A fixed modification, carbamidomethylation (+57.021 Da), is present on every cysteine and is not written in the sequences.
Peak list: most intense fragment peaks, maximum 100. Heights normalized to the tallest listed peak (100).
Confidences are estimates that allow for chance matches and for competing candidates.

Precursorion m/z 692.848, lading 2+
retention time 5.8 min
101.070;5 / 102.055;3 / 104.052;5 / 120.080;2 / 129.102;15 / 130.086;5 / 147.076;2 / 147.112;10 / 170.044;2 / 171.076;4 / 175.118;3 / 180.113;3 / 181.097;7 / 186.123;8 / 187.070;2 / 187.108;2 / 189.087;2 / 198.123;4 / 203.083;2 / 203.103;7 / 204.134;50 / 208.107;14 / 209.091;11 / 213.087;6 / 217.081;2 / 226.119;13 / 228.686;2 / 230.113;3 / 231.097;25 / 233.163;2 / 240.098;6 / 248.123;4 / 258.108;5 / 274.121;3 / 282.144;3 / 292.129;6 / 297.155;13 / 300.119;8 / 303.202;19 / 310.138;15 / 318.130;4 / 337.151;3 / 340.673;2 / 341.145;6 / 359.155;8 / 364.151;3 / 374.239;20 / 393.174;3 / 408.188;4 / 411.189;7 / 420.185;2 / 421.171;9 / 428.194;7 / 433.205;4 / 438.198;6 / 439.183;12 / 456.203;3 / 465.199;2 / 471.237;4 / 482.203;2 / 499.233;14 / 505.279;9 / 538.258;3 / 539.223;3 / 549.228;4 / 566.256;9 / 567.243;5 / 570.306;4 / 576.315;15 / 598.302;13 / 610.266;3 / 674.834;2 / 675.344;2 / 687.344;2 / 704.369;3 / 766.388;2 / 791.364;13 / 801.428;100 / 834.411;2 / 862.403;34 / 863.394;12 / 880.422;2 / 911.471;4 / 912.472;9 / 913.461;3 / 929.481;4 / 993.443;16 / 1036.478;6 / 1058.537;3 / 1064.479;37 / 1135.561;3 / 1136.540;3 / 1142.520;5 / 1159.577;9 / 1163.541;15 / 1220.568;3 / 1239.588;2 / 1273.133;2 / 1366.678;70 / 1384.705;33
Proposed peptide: QPTEQPQAMAVGK
Estimated probability: 99%
PTMs: none | Chemical formula: C58H97N17O20S | Theoretical neutral mass: 1383.6816 Da | Intensity explained: 70% | Observed mass: 1383.681 Da | Order not fixed by the main ion series: Q1-P2
Fragment annotation:
147.112: y1
204.134: y2
303.202: y3
374.239: y4
505.279: y5
576.315: y6
704.369: y7
801.428: y8
929.481: y9
1058.537: y10
1159.577: y11
226.119: b2
456.203: b4
880.422: b8
129.102: y1-H2O
130.086: y1-NH3
186.123: y2-H2O
187.108: y2-NH3
687.344: y7-NH3
1239.588: y12-NH3
208.107: b2-H2O
209.091: b2-NH3
310.138: b3-NH3
438.198: b4-H2O
439.183: b4-NH3
566.256: b5-H2O
567.243: b5-NH3
791.364: b7-H2O
862.403: b8-H2O
863.394: b8-NH3
993.443: b9-H2O
1064.479: b10-H2O
1163.541: b11-H2O
1220.568: b12-H2O
101.070: a1
198.123: a2
203.083: int AM
203.103: int TE-CO
213.087: int TE-H2O
230.113: int EQ-CO
231.097: int TE
240.098: int EQ-H2O
258.108: int EQ
274.121: int AMA
297.155: int PQA
341.145: int TEQ-H2O
359.155: int TEQ
428.194: int PQAM
499.233: int PQAMA
598.302: int PQAMAV
102.055: Imm-E
104.052: Imm-M

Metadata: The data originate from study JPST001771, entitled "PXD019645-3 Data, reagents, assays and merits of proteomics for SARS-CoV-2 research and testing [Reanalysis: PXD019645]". Digestion was done with trypsin. Measurements were performed with Orbitrap Fusion Lumos as the instrument.